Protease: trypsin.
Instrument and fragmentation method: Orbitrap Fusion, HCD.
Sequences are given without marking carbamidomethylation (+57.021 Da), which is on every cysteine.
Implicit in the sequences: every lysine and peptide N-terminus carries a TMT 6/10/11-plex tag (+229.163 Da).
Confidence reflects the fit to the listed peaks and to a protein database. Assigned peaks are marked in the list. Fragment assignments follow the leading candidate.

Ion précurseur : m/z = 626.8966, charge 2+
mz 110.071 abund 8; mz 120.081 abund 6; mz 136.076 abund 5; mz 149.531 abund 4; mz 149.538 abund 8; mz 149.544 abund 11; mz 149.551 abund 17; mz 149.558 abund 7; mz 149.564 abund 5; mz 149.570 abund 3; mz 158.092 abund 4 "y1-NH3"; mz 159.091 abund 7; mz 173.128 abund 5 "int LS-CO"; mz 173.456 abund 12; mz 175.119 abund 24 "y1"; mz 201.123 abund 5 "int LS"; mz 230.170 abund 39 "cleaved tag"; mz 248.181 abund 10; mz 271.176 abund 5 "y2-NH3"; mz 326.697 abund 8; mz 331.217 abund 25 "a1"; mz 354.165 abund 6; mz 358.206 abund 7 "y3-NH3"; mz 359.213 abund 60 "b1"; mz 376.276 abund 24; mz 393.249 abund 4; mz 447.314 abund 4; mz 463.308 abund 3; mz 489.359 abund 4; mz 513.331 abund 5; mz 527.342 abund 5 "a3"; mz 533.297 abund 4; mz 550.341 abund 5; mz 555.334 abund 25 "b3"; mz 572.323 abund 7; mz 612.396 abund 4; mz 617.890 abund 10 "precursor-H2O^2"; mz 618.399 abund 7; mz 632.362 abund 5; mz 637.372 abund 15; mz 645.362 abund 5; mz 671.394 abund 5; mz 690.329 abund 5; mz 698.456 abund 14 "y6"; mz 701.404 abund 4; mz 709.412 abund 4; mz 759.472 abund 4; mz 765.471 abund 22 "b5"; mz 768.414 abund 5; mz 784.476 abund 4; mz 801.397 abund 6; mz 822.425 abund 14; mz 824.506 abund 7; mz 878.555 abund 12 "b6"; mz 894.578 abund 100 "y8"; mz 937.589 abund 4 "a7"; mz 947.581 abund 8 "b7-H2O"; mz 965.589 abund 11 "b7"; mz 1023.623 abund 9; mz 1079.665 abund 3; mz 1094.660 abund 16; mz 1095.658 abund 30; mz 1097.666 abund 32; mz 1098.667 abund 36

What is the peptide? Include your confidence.
1) EPVPLLSIR, probability 99%

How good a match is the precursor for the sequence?
Error +2.6 ppm vs. calculated m/z 626.8950.

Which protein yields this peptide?
Lamin tail domain-containing protein 2 (LMNTD2, Q8IXW0), residues 439 to 447.